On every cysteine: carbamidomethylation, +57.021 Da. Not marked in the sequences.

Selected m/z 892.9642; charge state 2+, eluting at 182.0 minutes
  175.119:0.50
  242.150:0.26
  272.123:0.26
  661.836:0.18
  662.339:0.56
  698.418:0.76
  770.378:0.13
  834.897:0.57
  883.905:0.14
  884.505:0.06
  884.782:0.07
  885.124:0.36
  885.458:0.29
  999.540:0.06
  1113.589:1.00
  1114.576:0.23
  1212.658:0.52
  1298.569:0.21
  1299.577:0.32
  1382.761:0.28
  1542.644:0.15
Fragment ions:
y(1): 175.12
b(3): 272.12
y(6): 698.42
y(9): 999.54
y(10): 1113.59
y(11): 1212.66
y(13): 1382.76
Candidate: AAEMGLVNDSVPLAELR, probability 99%
Modified residues: none | Theoretical neutral mass: 1783.9138 Da | Mass error: +0.0 ppm | Intensity explained: 49% | Protein match: Hydroxycinnamoyl-CoA hydratase-lyase (PP_3358, Q88HJ8) | Location: 182-198

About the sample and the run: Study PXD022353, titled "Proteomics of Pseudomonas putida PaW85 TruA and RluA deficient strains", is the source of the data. Taxon: Pseudomonas putida KT2440. Conditions of this sample: strain: PaW85 (KT2440 isogenic); material: whole cells; genotype: truA deletion; medium: M9 glucose + casamino acids; time: mid-log phase. The proteins had been digested by trypsin. Data were collected on LTQ Orbitrap XL.